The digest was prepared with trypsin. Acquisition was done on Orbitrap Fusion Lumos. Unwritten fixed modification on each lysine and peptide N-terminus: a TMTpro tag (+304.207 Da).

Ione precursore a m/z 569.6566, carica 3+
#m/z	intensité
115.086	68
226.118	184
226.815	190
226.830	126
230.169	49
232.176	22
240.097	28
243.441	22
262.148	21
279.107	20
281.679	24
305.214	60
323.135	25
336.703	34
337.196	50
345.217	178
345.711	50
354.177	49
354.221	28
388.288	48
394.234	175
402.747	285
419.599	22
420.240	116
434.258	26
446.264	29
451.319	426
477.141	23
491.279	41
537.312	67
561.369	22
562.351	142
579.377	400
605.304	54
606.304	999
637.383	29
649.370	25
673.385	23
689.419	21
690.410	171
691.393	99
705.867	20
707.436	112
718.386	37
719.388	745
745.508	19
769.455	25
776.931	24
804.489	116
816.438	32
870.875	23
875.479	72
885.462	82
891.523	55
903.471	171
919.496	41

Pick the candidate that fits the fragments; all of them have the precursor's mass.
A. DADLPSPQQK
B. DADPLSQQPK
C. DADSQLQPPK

A

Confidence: confident, 99%
Ion assignments: b3 at 606.304 | b4 at 719.388 | y1 at 451.319 | y2 at 579.377 | y4^2+ at 402.747 | int(PQ) at 226.118 | y4-NH3^2+ at 394.234 | b6 at 903.471 | y3-NH3 at 690.410 | y2-NH3 at 562.351 | b1 at 420.240 | y4 at 804.489 | y3 at 707.436 | a4 at 691.393 | b6-H2O at 885.462 | a6 at 875.479 | cleaved tag at 305.214 | y5 at 891.523 | y3-NH3^2+ at 345.711 | int(PQQ) at 354.177 | b2 at 491.279 | b5 at 816.438 | y5^2+ at 446.264 | y3^2+ at 354.221 | y2-NH3^2+ at 281.679 | y2-H2O at 561.369